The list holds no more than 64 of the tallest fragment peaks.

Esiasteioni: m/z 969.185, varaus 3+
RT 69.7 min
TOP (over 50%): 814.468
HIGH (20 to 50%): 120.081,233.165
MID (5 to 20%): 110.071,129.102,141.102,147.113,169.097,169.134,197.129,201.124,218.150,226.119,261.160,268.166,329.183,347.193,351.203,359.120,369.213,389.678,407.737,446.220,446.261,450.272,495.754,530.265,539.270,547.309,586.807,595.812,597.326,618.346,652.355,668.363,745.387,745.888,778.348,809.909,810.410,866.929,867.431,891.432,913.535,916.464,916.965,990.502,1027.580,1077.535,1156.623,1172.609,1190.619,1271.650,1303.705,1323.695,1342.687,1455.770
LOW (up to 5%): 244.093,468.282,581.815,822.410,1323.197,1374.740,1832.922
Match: IFPAGGATGEHLVSLLADENVPVATVEAK
Confidence: 99%
PTMs: none | Elemental formula: C130H209N33O42 | Intensity explained: 59% | Cleavages seen: 14 of 28 | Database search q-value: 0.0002 | Neutral mass: 2904.533 Da | Cleavage: one end was not made by the enzyme | Residues whose order the peaks leave open: I1-F2, P3-L15, P22-V23
Fragment annotation: imm H = 110.071; imm F = 120.081; y1-H2O = 129.102; int. PA-CO = 141.102; y1 = 147.113; int. PA = 169.097; int. VP-CO = 169.134; int. VP = 197.129; y2-NH3 = 201.124; y2 = 218.150; int. PAG = 226.119; a2 = 233.165; int. EN = 244.093; b2 = 261.160; int. PVA = 268.166; y3-H2O = 329.183; y3 = 347.193; int. DEN = 359.120; int. PVAT = 369.213; y8++ = 407.737; y4 = 446.261; int. PVATV = 468.282; y5 = 547.309; int. PVATVE = 597.326; y6 = 618.346; y8 = 814.468; y9 = 913.535; y10 = 1027.580; y11 = 1156.623; y12 = 1271.650; y27++ = 1323.197; y13 = 1342.687; y14 = 1455.770

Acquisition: Enzymatic digestion was performed using trypsin. Note that fragmentation was by HCD.